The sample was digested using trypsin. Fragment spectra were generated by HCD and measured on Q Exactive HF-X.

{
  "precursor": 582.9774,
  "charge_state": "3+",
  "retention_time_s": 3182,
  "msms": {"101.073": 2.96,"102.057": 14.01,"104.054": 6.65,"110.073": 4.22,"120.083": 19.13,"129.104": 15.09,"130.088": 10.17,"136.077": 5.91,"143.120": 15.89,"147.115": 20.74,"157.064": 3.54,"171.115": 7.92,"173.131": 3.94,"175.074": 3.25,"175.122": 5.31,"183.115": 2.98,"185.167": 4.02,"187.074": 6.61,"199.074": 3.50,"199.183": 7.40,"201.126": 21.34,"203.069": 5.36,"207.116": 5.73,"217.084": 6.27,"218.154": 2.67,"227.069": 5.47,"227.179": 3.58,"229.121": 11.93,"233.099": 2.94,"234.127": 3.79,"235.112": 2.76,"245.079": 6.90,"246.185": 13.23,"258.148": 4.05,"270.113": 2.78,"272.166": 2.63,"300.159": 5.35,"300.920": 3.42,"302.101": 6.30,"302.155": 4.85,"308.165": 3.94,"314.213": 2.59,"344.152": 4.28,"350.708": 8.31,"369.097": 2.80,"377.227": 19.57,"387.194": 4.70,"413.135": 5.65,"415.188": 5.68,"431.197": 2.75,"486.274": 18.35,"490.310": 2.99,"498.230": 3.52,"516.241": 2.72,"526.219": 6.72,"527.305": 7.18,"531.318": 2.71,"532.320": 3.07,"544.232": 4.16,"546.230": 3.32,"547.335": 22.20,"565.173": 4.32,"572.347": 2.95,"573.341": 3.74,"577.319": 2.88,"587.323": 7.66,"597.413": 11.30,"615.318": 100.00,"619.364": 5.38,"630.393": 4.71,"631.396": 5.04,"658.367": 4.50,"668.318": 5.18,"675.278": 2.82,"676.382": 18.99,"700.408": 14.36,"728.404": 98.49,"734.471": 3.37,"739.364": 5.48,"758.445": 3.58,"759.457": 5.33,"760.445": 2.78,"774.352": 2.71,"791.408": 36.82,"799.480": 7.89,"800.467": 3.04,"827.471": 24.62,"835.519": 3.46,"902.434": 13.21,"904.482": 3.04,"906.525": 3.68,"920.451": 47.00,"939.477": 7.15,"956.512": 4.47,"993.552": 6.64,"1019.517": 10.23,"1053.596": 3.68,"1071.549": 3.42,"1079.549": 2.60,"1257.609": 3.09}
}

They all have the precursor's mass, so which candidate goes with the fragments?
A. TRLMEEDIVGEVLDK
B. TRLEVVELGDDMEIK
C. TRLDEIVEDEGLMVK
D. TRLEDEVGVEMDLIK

Which one? C, TRLDEIVEDEGLMVK. Matched b and y ions stand at 1 for A, 3 for B, 17 for C and 4 for D.

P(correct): 99%
Ions assigned: y1 147.115; y2 246.185; y3 377.227; y4 490.310; y5 547.335; y6 676.382; y7 791.408; y8 920.451; y9 1019.517; b4 486.274; b5 615.318; b5^2 308.165; b6 728.404; b7 827.471; b8 956.512; b9 1071.549; b11 1257.609; y1-H2O 129.104; y1-NH3 130.088; y6-H2O 658.367; y8-H2O 902.434; a5 587.323; a6 700.408; a7 799.480; int(GL-CO) 143.120; int(GL) 171.115; int(EG) 187.074; int(LD-CO) 201.126; int(DE-CO) 217.084; int(DE-H2O) 227.069; int(LD) 229.121; int(DE) 245.079; int(EGL) 300.159; int(DEG) 302.101; int(GLM) 302.155; int(VED) 344.152; int(DEGL) 415.188; immonium E 102.057; immonium M 104.054